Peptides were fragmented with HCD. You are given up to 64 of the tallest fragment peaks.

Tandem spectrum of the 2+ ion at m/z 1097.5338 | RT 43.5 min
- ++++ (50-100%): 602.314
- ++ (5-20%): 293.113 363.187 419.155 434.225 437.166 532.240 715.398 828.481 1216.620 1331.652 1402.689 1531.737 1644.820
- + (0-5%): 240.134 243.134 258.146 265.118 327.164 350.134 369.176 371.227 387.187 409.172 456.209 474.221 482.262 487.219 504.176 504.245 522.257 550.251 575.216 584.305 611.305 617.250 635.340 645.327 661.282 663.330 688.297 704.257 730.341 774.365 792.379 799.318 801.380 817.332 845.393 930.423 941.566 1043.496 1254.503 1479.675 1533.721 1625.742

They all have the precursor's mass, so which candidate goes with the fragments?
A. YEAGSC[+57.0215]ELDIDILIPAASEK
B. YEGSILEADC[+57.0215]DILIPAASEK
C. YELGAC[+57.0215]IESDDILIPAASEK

B, YEGSILEADC[+57.0215]DILIPAASEK.

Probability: 0.99
Peak assignments:
602.31,y6+
715.40,y7+
1402.69,y13+
1531.74,y14+
1644.82,y15+
828.48,y8+
1331.65,y12+
419.16,b4-H2O+
293.11,b2+
363.19,y3+
434.23,y4+
532.24,b5-H2O+
437.17,b4+
1216.62,y11+
240.13,int PAA
584.31,y6-H2O+
456.21,int PAASE
350.13,b3+
522.26,a5+
258.15,y2-H2O+
941.57,y9+
550.25,b5+
265.12,a2+
635.34,a6+
645.33,b6-H2O+
774.37,b7-H2O+
387.19,int EGSI
792.38,b7+
371.23,int GSIL
243.13,int LE
1479.68,b13+
504.18,int DC[+57.0215]DI
409.17,a4+
327.16,int PAAS
663.33,b6+